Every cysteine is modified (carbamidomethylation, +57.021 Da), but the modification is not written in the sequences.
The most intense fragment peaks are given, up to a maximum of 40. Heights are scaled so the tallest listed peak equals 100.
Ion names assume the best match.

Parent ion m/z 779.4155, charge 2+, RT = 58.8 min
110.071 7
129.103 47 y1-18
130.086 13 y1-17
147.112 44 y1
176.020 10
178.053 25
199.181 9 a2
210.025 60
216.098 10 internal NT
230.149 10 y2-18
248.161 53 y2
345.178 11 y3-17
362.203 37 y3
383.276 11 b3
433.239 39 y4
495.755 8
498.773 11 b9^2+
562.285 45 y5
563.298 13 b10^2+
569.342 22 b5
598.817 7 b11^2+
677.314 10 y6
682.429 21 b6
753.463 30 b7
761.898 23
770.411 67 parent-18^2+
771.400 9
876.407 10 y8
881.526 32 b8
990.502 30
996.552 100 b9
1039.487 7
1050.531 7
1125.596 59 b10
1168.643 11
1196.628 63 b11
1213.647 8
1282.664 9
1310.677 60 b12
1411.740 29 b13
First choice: LIRGELAQDEANTK (high)
PTMs: none
Formula: C65H112N20O24
Calculated mass: 1556.8158 Da
Precursor error: +0.4 ppm
Matched intensity: 80%
Species: Drosophila melanogaster
Order not fixed by the main ion series: L1-R3, G4-E5

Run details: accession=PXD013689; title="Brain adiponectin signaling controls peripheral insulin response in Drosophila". The sample comes from Drosophila melanogaster. Experimental condition: material: whole larvae lysate; extract: anti-Myc immunoprecipitation. The proteins were cleaved with trypsin. The data come from Q Exactive.